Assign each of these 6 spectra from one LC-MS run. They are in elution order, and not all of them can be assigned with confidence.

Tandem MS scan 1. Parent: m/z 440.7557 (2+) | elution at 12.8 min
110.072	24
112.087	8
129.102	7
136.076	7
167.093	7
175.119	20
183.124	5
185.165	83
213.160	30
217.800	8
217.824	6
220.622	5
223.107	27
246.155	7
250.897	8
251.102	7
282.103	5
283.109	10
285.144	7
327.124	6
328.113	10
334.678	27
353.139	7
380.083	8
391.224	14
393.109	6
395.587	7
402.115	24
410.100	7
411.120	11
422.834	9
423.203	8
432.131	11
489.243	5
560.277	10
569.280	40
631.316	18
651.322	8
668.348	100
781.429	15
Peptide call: VIVEH(cam)AR
How sure: 0.65
Measured neutral mass: 879.497 Da
Peak labels:
  175.12 y(1)+
  246.16 y(2)+
  569.28 y(4)+
  285.14 y(4)++
  668.35 y(5)+
  334.68 y(5)++
  781.43 y(6)+
  391.22 y(6)++
  213.16 b(2)+
  651.32 y(5)-NH3+
  185.17 a(2)+
  110.07 imm(H)
  112.09 imm(R-NH3)

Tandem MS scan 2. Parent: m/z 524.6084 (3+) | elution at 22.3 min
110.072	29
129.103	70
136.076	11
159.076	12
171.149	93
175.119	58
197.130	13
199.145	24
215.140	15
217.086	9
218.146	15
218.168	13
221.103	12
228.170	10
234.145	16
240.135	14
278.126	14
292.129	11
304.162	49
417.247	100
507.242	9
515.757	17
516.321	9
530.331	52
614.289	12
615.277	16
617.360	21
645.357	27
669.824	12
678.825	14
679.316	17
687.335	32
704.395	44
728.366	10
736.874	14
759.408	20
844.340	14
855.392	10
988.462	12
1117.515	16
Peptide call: VVKQEGGDNDLIER
How sure: 0.99
Modifications: none
Elemental formula: C65H110N20O25
Calculated mass: 1570.7951 Da
Bond coverage: 10 of 13
Protein match: Adenylosuccinate lyase (ADSL, P30566)
Organism: Homo sapiens
Measured neutral mass: 1570.803 Da
Peak labels:
  175.12 y(1)+
  304.16 y(2)+
  417.25 y(3)+
  530.33 y(4)+
  645.36 y(5)+
  759.41 y(6)+
  988.46 y(9)+
  1117.52 y(10)+
  687.34 y(12)++
  736.87 y(13)++
  199.15 b(2)+
  614.29 y(11)-H2O++
  678.83 y(12)-NH3++
  728.37 y(13)-NH3++
  171.15 a(2)+
  228.17 int VK

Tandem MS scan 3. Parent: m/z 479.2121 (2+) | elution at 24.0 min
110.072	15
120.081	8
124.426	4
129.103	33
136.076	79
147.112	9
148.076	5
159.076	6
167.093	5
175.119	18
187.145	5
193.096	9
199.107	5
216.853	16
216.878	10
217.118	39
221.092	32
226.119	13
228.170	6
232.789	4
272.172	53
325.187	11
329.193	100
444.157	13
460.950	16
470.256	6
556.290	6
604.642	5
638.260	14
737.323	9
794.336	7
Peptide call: YGVGTC(triox)GPR
How sure: 0.85
Modifications: trioxidation on C6
Elemental formula: C38H60N12O15S
Calculated mass: 956.4022 Da
Bond coverage: 5 of 8
Protein match: Serine palmitoyltransferase 1 (SPTLC1, O15269)
Organism: Homo sapiens
Measured neutral mass: 956.410 Da
Peak labels:
  175.12 y(1)+
  272.17 y(2)+
  329.19 y(3)+
  638.26 y(6)+
  737.32 y(7)+
  221.09 b(2)+
  193.10 a(2)+
  159.08 int GT
  136.08 imm(Y)

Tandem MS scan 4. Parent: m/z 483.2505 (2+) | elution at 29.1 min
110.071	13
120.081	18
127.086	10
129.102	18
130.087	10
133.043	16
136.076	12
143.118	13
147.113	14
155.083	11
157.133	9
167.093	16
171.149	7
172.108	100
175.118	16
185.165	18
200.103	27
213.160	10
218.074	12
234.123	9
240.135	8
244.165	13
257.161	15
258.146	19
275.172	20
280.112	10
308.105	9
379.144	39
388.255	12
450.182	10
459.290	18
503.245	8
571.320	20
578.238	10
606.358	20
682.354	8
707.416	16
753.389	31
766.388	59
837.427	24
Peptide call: (cam)-AAC(cam)FAIQK
How sure: 0.85
Modifications: carbamidomethylation on the N-terminus and carbamidomethylation on C3
Elemental formula: C42H68N12O12S
Calculated mass: 964.4800 Da
Bond coverage: 7 of 7
Protein match: Serine palmitoyltransferase 1 (SPTLC1, O15269)
Organism: Homo sapiens
Measured neutral mass: 964.486 Da
Peak labels:
  147.11 y(1)+
  275.17 y(2)+
  388.26 y(3)+
  459.29 y(4)+
  606.36 y(5)+
  766.39 y(6)+
  837.43 y(7)+
  200.10 b(2)+
  578.24 b(5)+
  129.10 y(1)-H2O+
  130.09 y(1)-NH3+
  257.16 y(2)-H2O+
  258.15 y(2)-NH3+
  172.11 a(2)+
  280.11 int C(cam)F-CO
  308.11 int C(cam)F
  379.14 int AC(cam)F
  450.18 int AC(cam)FA
  120.08 imm(F)
  133.04 imm(C(cam))

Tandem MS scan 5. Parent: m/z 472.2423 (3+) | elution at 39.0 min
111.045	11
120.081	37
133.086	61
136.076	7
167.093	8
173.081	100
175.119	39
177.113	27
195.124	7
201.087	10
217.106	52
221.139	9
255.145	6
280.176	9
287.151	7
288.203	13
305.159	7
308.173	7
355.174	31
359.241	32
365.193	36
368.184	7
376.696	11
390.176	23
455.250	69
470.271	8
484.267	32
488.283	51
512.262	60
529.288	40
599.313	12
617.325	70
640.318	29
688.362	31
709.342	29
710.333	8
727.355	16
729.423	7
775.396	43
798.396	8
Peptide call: H(cam)LGFQSAEEALR
How sure: 0.35
Other contenders: (cam)-HLGFQSAEEALR (confidence 0.35)
Same sequence; the site is what is uncertain.
Measured neutral mass: 1413.705 Da
Peak labels (best match):
  175.12 y(1)+
  288.20 y(2)+
  359.24 y(3)+
  488.28 y(4)+
  617.33 y(5)+
  688.36 y(6)+
  775.40 y(7)+
  308.17 b(2)+
  365.19 b(3)+
  512.26 b(4)+
  640.32 b(5)+
  727.36 b(6)+
  798.40 b(7)+
  470.27 y(4)-H2O+
  599.31 y(5)-H2O+
  709.34 b(6)-H2O+
  710.33 b(6)-NH3+
  355.17 b(6)-H2O++
  167.09 a(1)+
  280.18 a(2)+
  484.27 a(4)+
  201.09 int AE
  120.08 imm(F)

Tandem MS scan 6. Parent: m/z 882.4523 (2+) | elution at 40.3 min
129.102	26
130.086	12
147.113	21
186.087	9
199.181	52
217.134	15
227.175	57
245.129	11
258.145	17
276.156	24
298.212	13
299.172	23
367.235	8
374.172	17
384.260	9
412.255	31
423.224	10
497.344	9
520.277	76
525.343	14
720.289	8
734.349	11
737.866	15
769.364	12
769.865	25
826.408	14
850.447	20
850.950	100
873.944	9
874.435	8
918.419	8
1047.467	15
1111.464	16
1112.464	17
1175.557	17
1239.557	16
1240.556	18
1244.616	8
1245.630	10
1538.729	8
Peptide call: LLANLKEM(ox)EE(cam)PFEK
How sure: 0.25
Other contenders: LLANLKE(cam)M(ox)EEPFEK (confidence 0.25); LLANLKEM(ox)E(cam)EPFEK (confidence 0.25)
Same sequence; the site is what is uncertain.
Measured neutral mass: 1762.890 Da
Peak labels (best match):
  147.11 y(1)+
  276.16 y(2)+
  423.22 y(3)+
  520.28 y(4)+
  1111.46 y(8)+
  1239.56 y(9)+
  769.36 y(12)++
  227.18 b(2)+
  298.21 b(3)+
  412.26 b(4)+
  525.34 b(5)+
  1244.62 b(10)+
  129.10 y(1)-H2O+
  130.09 y(1)-NH3+
  258.15 y(2)-H2O+
  918.42 y(7)-CH4SO+
  1047.47 y(8)-CH4SO+
  1175.56 y(9)-CH4SO+
  199.18 a(2)+
  384.26 a(4)+
  497.34 a(5)+
  850.45 p-CH4SO++
  186.09 int AN
  217.13 int PF-CO
  245.13 int PF
  299.17 int LAN
  374.17 int PFE
  1112.46 y(8)+ isotope
  1240.56 y(9)+ isotope
  1245.63 b(10)+ isotope

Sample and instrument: The sample is from Homo sapiens. Protein cleavage by trypsin. Instrument: Q Exactive; fragmentation: HCD.